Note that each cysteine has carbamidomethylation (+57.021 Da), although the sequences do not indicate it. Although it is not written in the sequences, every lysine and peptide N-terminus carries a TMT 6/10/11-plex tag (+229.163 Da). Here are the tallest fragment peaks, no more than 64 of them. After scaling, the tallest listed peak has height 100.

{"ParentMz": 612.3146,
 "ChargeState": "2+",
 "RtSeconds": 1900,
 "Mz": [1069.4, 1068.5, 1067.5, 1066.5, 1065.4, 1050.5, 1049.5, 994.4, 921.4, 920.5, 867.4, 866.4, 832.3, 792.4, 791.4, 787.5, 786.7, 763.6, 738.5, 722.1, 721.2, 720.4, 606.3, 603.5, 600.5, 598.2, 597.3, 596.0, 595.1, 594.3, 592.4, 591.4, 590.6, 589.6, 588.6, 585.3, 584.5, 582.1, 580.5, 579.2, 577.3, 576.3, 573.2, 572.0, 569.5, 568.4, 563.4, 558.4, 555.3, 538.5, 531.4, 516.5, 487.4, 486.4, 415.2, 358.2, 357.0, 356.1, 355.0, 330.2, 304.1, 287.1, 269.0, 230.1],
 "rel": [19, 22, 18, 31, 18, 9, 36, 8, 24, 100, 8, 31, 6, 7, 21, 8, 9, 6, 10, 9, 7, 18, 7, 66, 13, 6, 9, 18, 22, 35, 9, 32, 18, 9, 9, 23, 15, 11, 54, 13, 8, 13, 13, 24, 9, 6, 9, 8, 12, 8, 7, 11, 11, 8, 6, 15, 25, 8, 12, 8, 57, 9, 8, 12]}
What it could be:
#1 QGASFAEER (0.99)
Elemental formula: C49[13C]4H83N14[15N]O18
Error: +0.1 ppm
Share of listed intensity explained: 39%
Backbone bonds with an ion: 7 of 8
Observed mass: 1222.615 Da
Annotation: 920.5 b7; 603.5 prec-H2O^2; 304.1 y2; 1049.5 b8; 866.4 y8; 921.4 b7 13C; 791.4 b6; 720.4 b5; 358.2 b1; 555.3 b4-H2O; 1050.5 b8 13C; 287.1 y2-NH3; 330.2 a1; 867.4 y8 13C; 486.4 b3; 415.2 b2

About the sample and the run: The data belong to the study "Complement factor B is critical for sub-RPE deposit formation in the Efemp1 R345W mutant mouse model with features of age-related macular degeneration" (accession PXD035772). Sample species: Mus musculus. The study tests whether alternative complement pathway factor B (Cfb) is needed for sub-RPE deposit formation in Efemp1 R345W knock-in mice, a model with features of age-related macular degeneration. Eye proteomes from aged mice of different genotypes were compared by TMT11 multiplexed quantitative proteomics. All runs are fractions of one pooled labelled sample. The peptides result from digestion with trypsin. Data were collected with CID fragmentation on Orbitrap Fusion Lumos. Expect fragment mass errors of up to 0.5 m/z.